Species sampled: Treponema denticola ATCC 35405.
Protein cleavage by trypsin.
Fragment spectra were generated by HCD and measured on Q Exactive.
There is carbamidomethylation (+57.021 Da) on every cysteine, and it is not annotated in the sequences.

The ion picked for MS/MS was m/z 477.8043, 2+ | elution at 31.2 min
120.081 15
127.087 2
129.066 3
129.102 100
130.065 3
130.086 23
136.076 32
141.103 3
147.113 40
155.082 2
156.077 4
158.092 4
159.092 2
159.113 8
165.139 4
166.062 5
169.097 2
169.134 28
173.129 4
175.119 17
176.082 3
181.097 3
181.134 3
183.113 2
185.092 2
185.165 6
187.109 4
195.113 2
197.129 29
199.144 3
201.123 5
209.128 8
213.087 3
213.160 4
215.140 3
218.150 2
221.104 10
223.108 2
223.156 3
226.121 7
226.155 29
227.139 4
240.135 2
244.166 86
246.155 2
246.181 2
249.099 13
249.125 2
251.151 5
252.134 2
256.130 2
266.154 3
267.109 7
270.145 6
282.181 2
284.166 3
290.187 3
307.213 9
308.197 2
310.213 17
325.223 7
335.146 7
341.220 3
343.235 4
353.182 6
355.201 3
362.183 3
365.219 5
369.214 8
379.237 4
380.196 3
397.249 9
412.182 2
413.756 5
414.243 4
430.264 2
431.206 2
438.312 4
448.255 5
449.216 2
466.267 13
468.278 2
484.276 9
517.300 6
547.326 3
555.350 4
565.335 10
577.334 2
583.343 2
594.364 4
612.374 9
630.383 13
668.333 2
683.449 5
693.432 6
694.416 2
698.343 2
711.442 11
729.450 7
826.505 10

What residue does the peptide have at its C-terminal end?
Lysine, written K.

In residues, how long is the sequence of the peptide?
Its length is 9 residues.

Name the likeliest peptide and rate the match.
KPVLSSVPK (firm)

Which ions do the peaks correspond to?
129.10: y1-H2O
130.09: y1-NH3
147.11: y1
209.13: b2-NH3
226.16: b2
227.14: y2-NH3
244.17: y2
307.21: b3-H2O
308.20: b3-NH3
310.21: int(PVL)
325.22: b3
343.24: y3
413.76: y8 2+
430.26: y4
438.31: b4
484.28: int(PVLSS)
517.30: y5
583.34: int(PVLSSV)
594.36: b6-H2O
612.37: b6
630.38: y6
683.45: a7
693.43: b7-H2O
694.42: b7-NH3
711.44: b7
729.45: y7
826.51: y8

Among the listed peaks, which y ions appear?
y1, y2, y3, y4, y5, y6, y7 and y8.

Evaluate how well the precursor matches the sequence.
Theoretical m/z 477.8028; mass error +3.2 ppm.

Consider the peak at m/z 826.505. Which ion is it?
That peak, m/z 826.505, is y8: the last 8 residues (PVLSSVPK), charge 1+.

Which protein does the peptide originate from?
GH29D-like beta-sandwich domain-containing protein (TDE_1546, Q73MG2), residues 289 to 297.